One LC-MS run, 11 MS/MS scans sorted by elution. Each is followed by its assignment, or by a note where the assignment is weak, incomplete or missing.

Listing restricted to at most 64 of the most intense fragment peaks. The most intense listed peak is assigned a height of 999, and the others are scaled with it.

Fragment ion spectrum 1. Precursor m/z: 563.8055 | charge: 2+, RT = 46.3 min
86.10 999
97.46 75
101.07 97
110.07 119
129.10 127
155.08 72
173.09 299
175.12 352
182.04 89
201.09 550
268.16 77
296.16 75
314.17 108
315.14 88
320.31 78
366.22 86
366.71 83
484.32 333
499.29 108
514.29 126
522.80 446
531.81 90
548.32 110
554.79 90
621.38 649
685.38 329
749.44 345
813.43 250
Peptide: EAIQHM(ox)IIR, 80% or EAIQHM(ox)LIR, 20%
Mass alone cannot separate the I and L versions.
Annotated peaks, taking the likeliest candidate:
86.10: L/I immonium
101.07: Q immonium
110.07: H immonium
173.09: a2
175.12: y1
201.09: b2
296.16: b3-H2O
314.17: b3
484.32: y4-CH4SO
499.29: y8^2
531.81: precursor-CH4SO^2
548.32: y4
554.79: precursor-H2O^2
621.38: y5-CH4SO
685.38: y5
749.44: y6-CH4SO
813.43: y6

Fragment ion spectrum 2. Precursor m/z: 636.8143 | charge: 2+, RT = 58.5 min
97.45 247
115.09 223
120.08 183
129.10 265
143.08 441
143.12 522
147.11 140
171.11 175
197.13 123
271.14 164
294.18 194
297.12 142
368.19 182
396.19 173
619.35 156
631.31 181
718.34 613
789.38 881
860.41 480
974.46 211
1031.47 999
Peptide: AAVGNAASSSYFK, 99%
Backbone bonds with an ion: 8 of 12
Organism: Chlamydomonas reinhardtii
Annotated peaks:
115.09: a2
120.08: F immonium
129.10: y1-H2O
143.08: b2
143.12: int AV-CO
147.11: y1
171.11: int AV
271.14: int VGN
294.18: y2
396.19: b5-NH3
631.31: y5
718.34: y6
789.38: y7
974.46: y9
1031.47: y10

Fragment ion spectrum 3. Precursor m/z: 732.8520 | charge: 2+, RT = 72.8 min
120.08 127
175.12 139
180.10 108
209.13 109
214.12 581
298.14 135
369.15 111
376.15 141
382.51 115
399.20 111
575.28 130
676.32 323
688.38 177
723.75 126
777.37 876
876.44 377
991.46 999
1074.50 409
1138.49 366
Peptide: GGVIM(ox)DVTTAEEAR, 99%
Backbone bonds with an ion: 8 of 13
Organism: Chlamydomonas reinhardtii
Annotated peaks:
175.12: y1
214.12: b3
376.15: int IM(ox)D
575.28: y5
676.32: y6
777.37: y7
876.44: y8
991.46: y9
1074.50: y10-CH4SO
1138.49: y10

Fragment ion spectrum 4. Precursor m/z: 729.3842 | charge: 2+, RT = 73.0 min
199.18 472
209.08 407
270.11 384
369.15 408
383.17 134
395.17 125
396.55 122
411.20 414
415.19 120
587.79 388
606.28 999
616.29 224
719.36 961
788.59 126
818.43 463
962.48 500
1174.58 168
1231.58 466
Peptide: LLGPDGSVIGSSAER, 90%
Backbone bonds with an ion: 6 of 14
Organism: Chlamydomonas reinhardtii
Annotated peaks:
199.18: a2
270.11: int GPD
587.79: y12^2
606.28: y6
616.29: y13^2
719.36: y7
818.43: y8
962.48: y10
1174.58: y12
1231.58: y13

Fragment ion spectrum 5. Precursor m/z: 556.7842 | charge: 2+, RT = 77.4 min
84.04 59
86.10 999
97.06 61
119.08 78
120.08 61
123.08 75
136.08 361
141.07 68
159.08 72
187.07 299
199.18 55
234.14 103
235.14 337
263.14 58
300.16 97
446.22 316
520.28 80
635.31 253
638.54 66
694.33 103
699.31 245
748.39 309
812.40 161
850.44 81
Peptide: VYGVTFPDSK, 99%
Backbone bonds with an ion: 5 of 9
Organism: Chlamydomonas reinhardtii
Annotated peaks:
120.08: F immonium
136.08: Y immonium
234.14: y2
235.14: a2
263.14: b2
446.22: y4
520.28: b5
694.33: y6
850.44: y8

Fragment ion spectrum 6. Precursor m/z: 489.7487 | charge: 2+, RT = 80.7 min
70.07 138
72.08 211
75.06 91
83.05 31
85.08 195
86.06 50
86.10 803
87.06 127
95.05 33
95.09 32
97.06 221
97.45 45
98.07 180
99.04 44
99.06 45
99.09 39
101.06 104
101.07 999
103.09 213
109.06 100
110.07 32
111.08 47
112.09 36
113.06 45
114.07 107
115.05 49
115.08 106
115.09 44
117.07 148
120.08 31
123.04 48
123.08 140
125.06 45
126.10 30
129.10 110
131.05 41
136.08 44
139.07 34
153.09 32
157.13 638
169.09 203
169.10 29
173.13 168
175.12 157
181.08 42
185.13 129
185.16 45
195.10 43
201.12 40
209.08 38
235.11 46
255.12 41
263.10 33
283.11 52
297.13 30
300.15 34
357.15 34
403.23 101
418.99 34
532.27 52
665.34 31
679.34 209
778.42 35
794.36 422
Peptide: AIDFEIDR, 99%
Backbone bonds with an ion: 5 of 7
Organism: Chlamydomonas reinhardtii
Annotated peaks:
86.10: L/I immonium
112.09: R-NH3 immonium
120.08: F immonium
157.13: a2
175.12: y1
185.13: b2
300.15: b3
403.23: y3
532.27: y4
679.34: y5
794.36: y6

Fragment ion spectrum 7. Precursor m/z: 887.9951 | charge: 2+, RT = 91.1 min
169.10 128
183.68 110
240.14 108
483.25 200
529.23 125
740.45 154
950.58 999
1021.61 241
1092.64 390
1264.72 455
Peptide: EAAPAATAAAPLPAQLVGR, 90%
Backbone bonds with an ion: 5 of 18
Organism: Chlamydomonas reinhardtii
Annotated peaks:
169.10: int AP
240.14: int AAP
483.25: int PAATAA
740.45: y7
950.58: y9
1021.61: y10
1092.64: y11
1264.72: y13

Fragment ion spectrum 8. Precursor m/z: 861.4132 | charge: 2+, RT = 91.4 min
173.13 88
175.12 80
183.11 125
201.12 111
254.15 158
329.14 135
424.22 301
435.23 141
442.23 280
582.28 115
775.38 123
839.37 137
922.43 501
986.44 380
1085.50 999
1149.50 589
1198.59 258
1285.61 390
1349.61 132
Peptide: ISATSIYFEQM(ox)PYR, 99%
Backbone bonds with an ion: 7 of 13
Organism: Chlamydomonas reinhardtii
Annotated peaks:
173.13: a2
175.12: y1
183.11: b2-H2O
201.12: b2
254.15: b3-H2O
435.23: y3
442.23: b5-H2O
775.38: y6-CH4SO
839.37: y6
986.44: y7
1085.50: y8-CH4SO
1149.50: y8
1198.59: y9-CH4SO
1285.61: y10-CH4SO
1349.61: y10

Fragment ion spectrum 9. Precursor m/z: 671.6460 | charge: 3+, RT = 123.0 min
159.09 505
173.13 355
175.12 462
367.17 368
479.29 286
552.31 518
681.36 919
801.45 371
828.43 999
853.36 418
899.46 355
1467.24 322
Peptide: DQTHAWNFNAFELYTR, 90%
Backbone bonds with an ion: 6 of 15
Organism: Chlamydomonas reinhardtii
Annotated peaks:
159.09: W immonium
175.12: y1
367.17: int QTH
552.31: y4
681.36: y5
828.43: y6
853.36: b7
899.46: y7

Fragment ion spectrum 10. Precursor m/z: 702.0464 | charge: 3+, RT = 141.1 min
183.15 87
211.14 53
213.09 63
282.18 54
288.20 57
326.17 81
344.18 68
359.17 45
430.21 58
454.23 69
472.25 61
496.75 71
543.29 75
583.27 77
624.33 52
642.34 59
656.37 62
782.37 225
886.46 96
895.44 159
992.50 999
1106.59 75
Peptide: ETLIAGGPFILPLAQEYGSK, 90%
Backbone bonds with an ion: 8 of 19
Organism: Chlamydomonas reinhardtii
Annotated peaks:
183.15: int LP-CO
211.14: int LP
213.09: b2-H2O
282.18: int PLA
326.17: b3-H2O
344.18: b3
359.17: int GGPF
454.23: y4
496.75: y9^2
583.27: y5
624.33: b7-H2O
642.34: b7
782.37: y7
886.46: b9
895.44: y8
992.50: y9

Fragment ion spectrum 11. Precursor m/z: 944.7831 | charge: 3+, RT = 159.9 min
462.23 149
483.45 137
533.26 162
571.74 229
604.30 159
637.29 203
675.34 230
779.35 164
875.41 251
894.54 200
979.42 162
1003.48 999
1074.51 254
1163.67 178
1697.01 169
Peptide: YGQLM(ox)SDVSYIDSVLAAGAEAAAATADR, 90%
Backbone bonds with an ion: 7 of 27
Organism: Chlamydomonas reinhardtii
Annotated peaks:
462.23: b4
533.26: y5
604.30: y6
675.34: y7
875.41: y9
979.42: b9-H2O
1003.48: y11
1074.51: y12

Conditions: Species: Chlamydomonas reinhardtii. Conditions of this sample: material: soluble secretome of mating gametes; extract: SDS-PAGE gel slice, tryptic digest. The enzyme used for digestion was trypsin. Measurements were performed with Orbitrap Fusion as the instrument.